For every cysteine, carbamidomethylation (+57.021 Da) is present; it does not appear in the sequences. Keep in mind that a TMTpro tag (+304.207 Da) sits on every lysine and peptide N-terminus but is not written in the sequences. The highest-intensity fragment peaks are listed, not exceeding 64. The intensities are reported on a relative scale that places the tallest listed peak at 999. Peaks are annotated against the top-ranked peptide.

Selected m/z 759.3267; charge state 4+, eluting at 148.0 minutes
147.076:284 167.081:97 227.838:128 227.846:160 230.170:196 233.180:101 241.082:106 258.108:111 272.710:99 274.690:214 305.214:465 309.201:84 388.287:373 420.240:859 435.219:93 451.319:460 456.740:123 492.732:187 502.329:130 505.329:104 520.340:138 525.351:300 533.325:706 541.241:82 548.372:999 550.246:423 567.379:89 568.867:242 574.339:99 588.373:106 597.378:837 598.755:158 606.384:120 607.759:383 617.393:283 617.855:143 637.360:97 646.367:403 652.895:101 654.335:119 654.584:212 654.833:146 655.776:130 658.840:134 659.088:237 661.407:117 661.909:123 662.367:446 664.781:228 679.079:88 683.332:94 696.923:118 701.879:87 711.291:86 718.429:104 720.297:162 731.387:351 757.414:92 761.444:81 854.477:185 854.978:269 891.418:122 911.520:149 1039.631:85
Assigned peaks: 451.319: y1 +K, 548.372: y2 +P, 274.690: y2++, 574.339: y4++ +KS(ph), 617.855: y5++ +S, 646.367: y6++ +G, 420.240: b1 +D, 533.325: b2 +L, 662.367: b3 +E, 617.393: y3-H3PO4, 309.201: y3-H3PO4++, 525.351: y4-H3PO4++, 568.867: y5-H3PO4++, 597.378: y6-H3PO4++, 637.360: y6-H2O++, 661.407: y7-H3PO4++, 701.879: y7-NH3++, 718.429: y8-H3PO4++, 731.387: b4-H3PO4, 891.418: b5-H3PO4, 505.329: a2, 502.329: SK-H2O internal, 520.340: SK internal, 305.214: whole tag, 661.909: y7-H3PO4++ iso1
Candidate: DLES(ph)CS(ph)DDDNQGSKS(ph)PK
Estimated confidence: high, 95%
Monoisotopic mass: 3033.2898 Da; Share of listed intensity explained: 56%; Source protein: G patch domain-containing protein 4 (GPATCH4, Q5T3I0); Residues: 125-141; Species: Homo sapiens; Precursor neutral mass: 3033.278 Da; Residues whose order the peaks leave open: S4-Q11, K14-S15

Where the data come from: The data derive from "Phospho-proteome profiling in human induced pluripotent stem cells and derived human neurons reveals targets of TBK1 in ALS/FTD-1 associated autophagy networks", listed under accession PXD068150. Organism(s): Homo sapiens. Conditions of this sample: method: TMTpro 18-plex, Orbitrap HCD MS2. The digestion used trypsin. Fragmentation by HCD.